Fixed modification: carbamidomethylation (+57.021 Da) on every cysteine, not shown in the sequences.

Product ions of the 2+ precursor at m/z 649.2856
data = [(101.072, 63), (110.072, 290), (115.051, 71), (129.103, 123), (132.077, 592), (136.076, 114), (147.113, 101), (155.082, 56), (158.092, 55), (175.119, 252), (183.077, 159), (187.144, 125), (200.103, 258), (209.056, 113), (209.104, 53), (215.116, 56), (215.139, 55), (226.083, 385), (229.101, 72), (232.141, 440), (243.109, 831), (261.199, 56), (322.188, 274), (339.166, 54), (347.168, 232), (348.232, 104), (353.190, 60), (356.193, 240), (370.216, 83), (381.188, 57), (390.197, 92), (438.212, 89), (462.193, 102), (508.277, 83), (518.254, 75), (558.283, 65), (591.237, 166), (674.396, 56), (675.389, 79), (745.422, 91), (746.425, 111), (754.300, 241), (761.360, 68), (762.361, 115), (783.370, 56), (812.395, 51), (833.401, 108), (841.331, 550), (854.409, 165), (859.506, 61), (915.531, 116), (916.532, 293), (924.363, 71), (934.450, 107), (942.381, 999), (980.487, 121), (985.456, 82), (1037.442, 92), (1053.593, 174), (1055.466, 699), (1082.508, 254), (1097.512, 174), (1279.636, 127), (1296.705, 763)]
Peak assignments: {"y1": 175.12, "y2": 232.14, "y3": 347.17, "y4": 462.19, "y5": 591.24, "y6": 754.30, "y7": 841.33, "y8": 942.38, "y9": 1055.47, "b2": 243.11, "b3": 356.19, "y1-NH3": 158.09, "y8-H2O": 924.36, "b2-NH3": 226.08, "b3-NH3": 339.17, "a2": 215.12, "internal-LT-CO": 187.14, "internal-LT": 215.14, "immonium Q": 101.07, "immonium Y": 136.08}
Candidates, best first:
- NQLTSYEDDGR: near certain, 99%
Formula: C52H80N16O23
Theoretical neutral mass: 1296.5582 Da
Matched intensity: 48%
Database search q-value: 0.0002
Protein match: CDP-glycerol:poly(Glycerophosphate) glycerophosphotransferase (tagF1, A0ABY3Z5T2)
Organism: Streptomyces rimosus
Observed mass: 1296.557 Da
Residues the ladder does not order: N1-Q2

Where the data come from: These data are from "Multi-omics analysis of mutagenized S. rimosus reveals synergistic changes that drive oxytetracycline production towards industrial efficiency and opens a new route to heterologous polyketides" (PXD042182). The analysed material came from Streptomyces rimosus subsp. rimosus. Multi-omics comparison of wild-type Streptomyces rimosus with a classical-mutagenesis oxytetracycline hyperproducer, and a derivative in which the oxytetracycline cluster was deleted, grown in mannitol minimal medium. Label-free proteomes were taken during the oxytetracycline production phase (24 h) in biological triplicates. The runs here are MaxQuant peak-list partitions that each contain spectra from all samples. Proteolysis was carried out with trypsin. The instrument was Q Exactive HF. Fragments with a clear isotope pattern were recalculated as singly charged ions.